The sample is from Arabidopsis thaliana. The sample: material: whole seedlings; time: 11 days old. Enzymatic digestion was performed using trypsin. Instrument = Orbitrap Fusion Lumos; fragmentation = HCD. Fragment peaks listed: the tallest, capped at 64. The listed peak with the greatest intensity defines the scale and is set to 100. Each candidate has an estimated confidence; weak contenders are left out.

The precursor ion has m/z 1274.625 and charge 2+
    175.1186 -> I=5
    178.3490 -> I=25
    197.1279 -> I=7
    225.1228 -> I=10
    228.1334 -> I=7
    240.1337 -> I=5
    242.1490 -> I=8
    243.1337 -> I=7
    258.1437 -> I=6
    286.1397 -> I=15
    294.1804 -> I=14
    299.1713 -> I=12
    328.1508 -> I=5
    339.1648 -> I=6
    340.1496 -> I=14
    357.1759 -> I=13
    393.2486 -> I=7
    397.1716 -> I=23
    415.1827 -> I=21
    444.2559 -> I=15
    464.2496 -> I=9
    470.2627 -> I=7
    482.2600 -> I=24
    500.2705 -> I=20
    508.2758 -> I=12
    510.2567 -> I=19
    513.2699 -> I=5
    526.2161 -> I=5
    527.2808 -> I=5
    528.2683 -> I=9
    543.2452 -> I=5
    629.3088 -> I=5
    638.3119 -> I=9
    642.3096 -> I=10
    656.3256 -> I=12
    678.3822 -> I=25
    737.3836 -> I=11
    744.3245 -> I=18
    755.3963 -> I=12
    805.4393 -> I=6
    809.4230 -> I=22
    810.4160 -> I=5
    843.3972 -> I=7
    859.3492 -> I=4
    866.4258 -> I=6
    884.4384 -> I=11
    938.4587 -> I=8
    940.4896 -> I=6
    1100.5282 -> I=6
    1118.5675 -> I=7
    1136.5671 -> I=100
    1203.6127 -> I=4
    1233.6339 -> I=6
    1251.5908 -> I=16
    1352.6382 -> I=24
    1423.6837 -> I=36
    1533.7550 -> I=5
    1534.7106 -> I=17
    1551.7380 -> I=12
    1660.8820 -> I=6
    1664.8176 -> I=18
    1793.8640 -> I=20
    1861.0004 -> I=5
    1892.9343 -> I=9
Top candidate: ELDGIQVELQATDPTEMGLDVFK, 0.99
Formula: C111H178N26O40S
Calculated monoisotopic mass: 2547.2414 Da
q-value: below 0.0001
Measured neutral mass: 2547.235 Da
Order not fixed by the main ion series: E1-L2, D3-G4, P14-T15, G18-L19, F22-K23
Assigned peaks: 294.1804 y2, 393.2486 y3, 508.2758 y4, 678.3822 y6, 809.4230 y7, 938.4587 y8, 1136.5671 y10, 1251.5908 y11, 1352.6382 y12, 1423.6837 y13, 1551.7380 y14, 1664.8176 y15, 1793.8640 y16, 1892.9343 y17, 243.1337 b2, 415.1827 b4, 528.2683 b5, 656.3256 b6, 755.3963 b7, 884.4384 b8, 1118.5675 y10-H2O, 1534.7106 y14-NH3, 225.1228 b2-H2O, 340.1496 b3-H2O, 397.1716 b4-H2O, 510.2567 b5-H2O, 638.3119 b6-H2O, 737.3836 b7-H2O, 866.4258 b8-H2O, 500.2705 a5, 228.1334 int QV, 242.1490 int IQ, 286.1397 int LDG, 299.1713 int GIQ, 328.1508 int PTE, 339.1648 int QVE-H2O, 357.1759 int QVE, 470.2627 int IQVE